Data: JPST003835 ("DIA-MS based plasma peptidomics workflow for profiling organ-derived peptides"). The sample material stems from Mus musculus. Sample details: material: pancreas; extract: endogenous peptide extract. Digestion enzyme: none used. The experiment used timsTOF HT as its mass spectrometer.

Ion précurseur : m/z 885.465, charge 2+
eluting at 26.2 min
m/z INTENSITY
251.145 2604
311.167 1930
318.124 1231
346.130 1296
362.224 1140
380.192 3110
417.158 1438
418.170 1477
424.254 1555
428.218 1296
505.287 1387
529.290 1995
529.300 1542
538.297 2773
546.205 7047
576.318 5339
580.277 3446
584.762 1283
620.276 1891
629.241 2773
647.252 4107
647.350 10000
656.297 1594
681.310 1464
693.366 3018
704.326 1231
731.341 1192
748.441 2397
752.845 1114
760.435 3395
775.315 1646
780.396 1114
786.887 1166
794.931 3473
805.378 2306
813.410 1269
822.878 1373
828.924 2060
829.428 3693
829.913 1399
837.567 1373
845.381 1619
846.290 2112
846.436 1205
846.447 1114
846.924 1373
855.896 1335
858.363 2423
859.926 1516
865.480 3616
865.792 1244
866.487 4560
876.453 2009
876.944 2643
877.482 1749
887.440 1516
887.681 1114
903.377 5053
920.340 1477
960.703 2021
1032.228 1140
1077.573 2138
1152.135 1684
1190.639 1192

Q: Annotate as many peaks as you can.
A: 829.43 = y_14++ iso1 | 794.93 = b_14++ | 580.28 = b_5 | 380.19 = b_3 | 693.37 = b_6 | 538.30 = y_4 | 876.94 = p-NH3++ | 251.15 = b_2 | 748.44 = y_6 | 1077.57 = y_9 | 828.92 = y_14++ | 876.45 = p-H2O++ | 1190.64 = y_10 | 780.40 = b_7

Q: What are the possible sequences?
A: IHEAEISNQPLSRLY - 99%